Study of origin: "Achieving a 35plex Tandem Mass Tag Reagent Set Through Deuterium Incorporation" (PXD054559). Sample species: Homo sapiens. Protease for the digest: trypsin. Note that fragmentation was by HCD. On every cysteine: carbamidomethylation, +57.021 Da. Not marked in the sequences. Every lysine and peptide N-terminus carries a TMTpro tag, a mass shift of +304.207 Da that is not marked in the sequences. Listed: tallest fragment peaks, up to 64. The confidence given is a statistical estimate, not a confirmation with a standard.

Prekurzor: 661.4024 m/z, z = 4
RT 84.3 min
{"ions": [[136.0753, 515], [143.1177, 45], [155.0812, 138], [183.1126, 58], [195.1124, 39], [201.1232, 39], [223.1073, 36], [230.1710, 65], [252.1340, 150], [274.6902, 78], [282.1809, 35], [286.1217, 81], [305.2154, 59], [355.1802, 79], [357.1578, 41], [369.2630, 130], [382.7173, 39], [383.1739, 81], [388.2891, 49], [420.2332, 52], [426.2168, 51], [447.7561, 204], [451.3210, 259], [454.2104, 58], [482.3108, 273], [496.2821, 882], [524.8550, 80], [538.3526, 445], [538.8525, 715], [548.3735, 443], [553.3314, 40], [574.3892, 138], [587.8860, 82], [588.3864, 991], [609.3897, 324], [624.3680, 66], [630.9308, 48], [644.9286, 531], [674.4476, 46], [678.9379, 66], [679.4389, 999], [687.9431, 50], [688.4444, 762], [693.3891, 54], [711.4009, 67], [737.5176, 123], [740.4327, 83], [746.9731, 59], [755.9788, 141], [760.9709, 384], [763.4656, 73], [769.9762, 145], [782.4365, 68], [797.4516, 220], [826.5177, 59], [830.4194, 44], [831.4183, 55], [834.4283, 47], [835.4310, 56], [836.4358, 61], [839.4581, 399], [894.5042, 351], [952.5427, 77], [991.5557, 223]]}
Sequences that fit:
* KPELVISYLPPGMASK | 99%
Elemental formula: C104[13C]21H207N21[15N]6O31S
Calculated monoisotopic mass: 2641.5699 Da
Precursor mass error: +4.0 ppm
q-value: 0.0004
Protein match: General transcription factor II-I (GTF2I, P78347)
Species: Homo sapiens
Neutral mass: 2641.580 Da
Residues the ladder does not order: P2-E3
Fragment ions: imm. Y = 136.0753 | int. PG = 155.0812 | int. IS-H2O = 183.1126 | int. PP = 195.1124 | int. IS = 201.1232 | int. PPG = 252.1340 | int. PGM = 286.1217 | cleaved tag = 305.2154 | int. PGMA = 357.1578 | b1++ = 369.2630 | int. PPGM = 383.1739 | y6++ = 447.7561 | y1 = 451.3210 | int. PPGMA = 454.2104 | b3++ = 482.3108 | y7++ = 496.2821 | y2 = 538.3526 | b4++ = 538.8525 | b5++ = 588.3864 | y3 = 609.3897 | b6++ = 644.9286 | b7-H2O++ = 679.4389 | b7++ = 688.4444 | b1 = 737.5176 | y4 = 740.4327 | b8-H2O++ = 760.9709 | b8++ = 769.9762 | y5 = 797.4516 | b9++ = 826.5177 | y6 = 894.5042 | y7 = 991.5557